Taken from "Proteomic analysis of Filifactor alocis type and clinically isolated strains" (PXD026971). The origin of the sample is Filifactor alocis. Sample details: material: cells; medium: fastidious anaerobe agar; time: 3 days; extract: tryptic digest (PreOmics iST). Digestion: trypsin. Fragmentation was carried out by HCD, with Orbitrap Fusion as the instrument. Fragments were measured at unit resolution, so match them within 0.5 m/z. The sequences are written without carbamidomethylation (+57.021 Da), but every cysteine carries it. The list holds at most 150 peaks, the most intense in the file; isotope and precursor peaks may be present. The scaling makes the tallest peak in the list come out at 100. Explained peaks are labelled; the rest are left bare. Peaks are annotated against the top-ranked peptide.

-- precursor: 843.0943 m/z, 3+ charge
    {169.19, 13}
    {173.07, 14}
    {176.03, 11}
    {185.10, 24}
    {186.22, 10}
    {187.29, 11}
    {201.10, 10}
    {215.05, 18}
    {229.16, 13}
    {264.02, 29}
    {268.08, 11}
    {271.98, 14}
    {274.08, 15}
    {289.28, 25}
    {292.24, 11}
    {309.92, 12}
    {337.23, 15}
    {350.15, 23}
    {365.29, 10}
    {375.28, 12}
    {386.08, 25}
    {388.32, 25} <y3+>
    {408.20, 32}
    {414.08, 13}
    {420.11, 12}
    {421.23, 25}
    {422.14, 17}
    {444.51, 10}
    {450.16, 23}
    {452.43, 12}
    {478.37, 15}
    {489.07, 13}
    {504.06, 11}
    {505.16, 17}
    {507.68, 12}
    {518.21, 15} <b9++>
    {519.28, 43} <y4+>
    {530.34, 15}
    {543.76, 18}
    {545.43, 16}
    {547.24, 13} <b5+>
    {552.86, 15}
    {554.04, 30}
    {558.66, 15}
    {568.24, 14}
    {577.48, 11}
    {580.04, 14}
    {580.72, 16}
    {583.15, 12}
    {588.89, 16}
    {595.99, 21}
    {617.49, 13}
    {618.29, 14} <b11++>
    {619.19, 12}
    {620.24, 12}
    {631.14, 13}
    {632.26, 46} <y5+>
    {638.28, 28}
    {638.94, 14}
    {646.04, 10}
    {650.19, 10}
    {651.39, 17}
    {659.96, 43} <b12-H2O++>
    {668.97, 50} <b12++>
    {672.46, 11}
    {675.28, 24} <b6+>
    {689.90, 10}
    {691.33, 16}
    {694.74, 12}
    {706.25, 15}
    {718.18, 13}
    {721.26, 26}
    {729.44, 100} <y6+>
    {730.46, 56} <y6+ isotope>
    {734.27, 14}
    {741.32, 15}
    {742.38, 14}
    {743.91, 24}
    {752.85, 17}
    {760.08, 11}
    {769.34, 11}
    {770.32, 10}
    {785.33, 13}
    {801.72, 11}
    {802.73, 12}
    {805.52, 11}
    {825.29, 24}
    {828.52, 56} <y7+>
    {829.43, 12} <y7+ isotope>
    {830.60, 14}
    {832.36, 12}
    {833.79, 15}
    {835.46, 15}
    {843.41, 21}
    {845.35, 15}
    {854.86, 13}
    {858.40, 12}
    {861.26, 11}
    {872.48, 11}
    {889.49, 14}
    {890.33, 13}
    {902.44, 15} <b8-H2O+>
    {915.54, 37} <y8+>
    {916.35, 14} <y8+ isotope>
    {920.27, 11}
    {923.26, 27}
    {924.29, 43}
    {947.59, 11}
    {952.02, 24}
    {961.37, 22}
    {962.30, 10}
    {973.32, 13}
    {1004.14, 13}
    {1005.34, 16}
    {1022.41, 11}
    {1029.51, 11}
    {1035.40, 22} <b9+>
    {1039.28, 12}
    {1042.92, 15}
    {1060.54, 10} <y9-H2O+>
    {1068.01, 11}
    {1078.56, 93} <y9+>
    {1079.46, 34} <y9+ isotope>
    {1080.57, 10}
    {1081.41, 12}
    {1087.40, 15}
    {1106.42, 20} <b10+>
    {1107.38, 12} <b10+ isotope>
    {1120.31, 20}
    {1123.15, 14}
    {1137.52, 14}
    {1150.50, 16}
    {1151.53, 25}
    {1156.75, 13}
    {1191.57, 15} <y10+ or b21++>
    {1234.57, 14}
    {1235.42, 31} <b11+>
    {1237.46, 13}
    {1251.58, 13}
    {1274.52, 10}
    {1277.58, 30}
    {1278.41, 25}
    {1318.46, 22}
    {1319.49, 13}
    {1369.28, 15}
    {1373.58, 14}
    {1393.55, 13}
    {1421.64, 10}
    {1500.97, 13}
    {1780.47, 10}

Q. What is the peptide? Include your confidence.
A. PNHVVQNMDAETLYSVPLMLQK
Estimated confidence: very strong, 99%

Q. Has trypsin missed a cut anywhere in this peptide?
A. The peptide contains none.

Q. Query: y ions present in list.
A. y3, y4, y5, y6, y7, y8 and y9.